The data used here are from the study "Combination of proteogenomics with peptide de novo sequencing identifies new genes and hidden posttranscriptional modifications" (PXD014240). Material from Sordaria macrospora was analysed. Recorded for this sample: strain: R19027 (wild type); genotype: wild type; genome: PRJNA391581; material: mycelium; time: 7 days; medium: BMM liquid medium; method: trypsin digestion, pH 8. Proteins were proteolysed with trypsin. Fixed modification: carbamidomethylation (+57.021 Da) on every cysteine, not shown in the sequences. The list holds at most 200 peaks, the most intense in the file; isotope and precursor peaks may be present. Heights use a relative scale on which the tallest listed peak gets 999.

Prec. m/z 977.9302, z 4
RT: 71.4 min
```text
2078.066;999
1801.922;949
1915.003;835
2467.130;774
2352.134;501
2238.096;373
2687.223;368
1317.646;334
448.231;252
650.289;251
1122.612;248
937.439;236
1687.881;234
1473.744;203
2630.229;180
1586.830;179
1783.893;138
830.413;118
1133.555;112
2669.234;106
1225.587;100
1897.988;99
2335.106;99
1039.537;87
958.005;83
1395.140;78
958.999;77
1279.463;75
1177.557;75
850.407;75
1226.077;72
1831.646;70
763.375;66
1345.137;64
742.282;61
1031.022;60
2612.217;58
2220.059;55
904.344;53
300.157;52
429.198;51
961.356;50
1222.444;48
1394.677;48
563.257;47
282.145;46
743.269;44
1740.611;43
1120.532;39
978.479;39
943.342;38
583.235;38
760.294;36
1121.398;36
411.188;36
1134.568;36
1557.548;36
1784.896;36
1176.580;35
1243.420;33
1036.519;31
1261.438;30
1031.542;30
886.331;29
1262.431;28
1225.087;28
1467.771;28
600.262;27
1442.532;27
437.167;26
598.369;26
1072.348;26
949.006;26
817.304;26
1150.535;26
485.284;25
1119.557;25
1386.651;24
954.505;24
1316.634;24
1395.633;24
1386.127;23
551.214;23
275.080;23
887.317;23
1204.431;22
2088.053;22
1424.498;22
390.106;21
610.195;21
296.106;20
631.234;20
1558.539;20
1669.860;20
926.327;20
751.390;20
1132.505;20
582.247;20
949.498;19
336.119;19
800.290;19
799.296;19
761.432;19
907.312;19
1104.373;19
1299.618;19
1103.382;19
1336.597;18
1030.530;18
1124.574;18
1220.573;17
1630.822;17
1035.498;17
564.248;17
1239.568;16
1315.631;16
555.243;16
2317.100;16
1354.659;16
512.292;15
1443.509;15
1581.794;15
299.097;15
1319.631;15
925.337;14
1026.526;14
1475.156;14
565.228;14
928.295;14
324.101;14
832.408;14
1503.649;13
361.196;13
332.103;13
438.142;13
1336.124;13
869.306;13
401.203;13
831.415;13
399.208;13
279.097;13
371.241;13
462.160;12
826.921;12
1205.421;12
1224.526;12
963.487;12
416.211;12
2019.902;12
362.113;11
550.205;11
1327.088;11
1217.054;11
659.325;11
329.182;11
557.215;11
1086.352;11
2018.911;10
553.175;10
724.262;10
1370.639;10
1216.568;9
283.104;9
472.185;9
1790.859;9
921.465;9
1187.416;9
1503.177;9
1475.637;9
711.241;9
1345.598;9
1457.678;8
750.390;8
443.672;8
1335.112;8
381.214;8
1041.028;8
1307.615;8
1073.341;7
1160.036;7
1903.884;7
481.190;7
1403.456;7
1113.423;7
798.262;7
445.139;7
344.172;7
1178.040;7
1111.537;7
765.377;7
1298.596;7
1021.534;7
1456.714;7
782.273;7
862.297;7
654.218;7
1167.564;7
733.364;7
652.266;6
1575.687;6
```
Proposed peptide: EGLEGNCGSGCTGYDNCYLNTLRPSPVSSLSDSWR - almost certain, 99%
Molecular formula: C161H246N48O60S3 | Precursor error: +2.1 ppm | Explained intensity: 72% | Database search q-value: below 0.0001 | From protein: Aldose 1-epimerase (SMACR_06243, A0A8S8ZRD0) | Organism: Sordaria macrospora | Order taken from the database: E1-L3, G5-N6, G8-S9, G10-C11, P24-S25, P26-V27, W34-R35
Ions assigned: 2078.07 (y18), 1801.92 (y16), 1915.00 (y17), 2352.13 (y20), 2238.10 (y19), 2687.22 (y23), 1317.65 (y12), 448.23 (y3), 650.29 (y5), 937.44 (y8), 1687.88 (y15), 1473.74 (y13), 2630.23 (y22), 1586.83 (y14), 1783.89 (y16-H2O), 1133.56 (y10), 2669.23 (y23-H2O), 1225.59 (y21-NH3^2+), 1897.99 (y17-NH3), 2335.11 (y20-NH3), 1039.54 (y18^2+), 958.01 (y17^2+), 1279.46 (b13), 850.41 (y7), 1831.65 (b17), 763.38 (y6), 742.28 (b7-H2O), 1031.02 (y18-NH3^2+), 2612.22 (y22-H2O), 904.34 (b9), 300.16 (b3), 429.20 (b4), 1222.44 (b12), 563.26 (y4), 282.15 (b3-H2O), 743.27 (b7-NH3), 583.24 (b6-NH3), 760.29 (b7), 1121.40 (b11), 411.19 (b4-H2O), 1557.55 (b15), 1784.90 (y16-H2O iso1), 1176.58 (y20^2+), 886.33 (b9-H2O), 1225.09 (y21-H2O^2+), 600.26 (b6), 1442.53 (b14), 437.17 (internal TGYD), 949.01 (y17-H2O^2+), 485.28 (internal NTLR), 1119.56 (y19^2+), 1386.13 (y24-NH3^2+), 275.08 (internal NC), 887.32 (b9-NH3), 1204.43 (b12-H2O), 390.11 (internal DNC), 296.11 (internal CY-CO), 1558.54 (b15 iso1), 1669.86 (y15-H2O), 582.25 (b6-H2O), 336.12 (internal GYD), 800.29 (b8-NH3), 799.30 (b8-H2O), 1104.37 (b11-NH3), 1299.62 (y12-H2O), 1103.38 (b11-H2O), 1030.53 (y18-H2O^2+), 1315.63 (y22^2+), 324.10 (internal CY), 361.20 (y2), 332.10 (internal GNC), 438.14 (internal NCY), 401.20 (a4), 279.10 (internal YD), 371.24 (internal TLR), 362.11 (internal CGSG), 659.33 (y12^2+), 329.18 (internal LNT), 553.18 (internal YDNC), 1503.18 (y26^2+), 1335.11 (y23-H2O^2+), 381.21 (internal PSPV), 344.17 (y2-NH3), 1456.71 (y13-NH3), 1167.56 (y20-H2O^2+)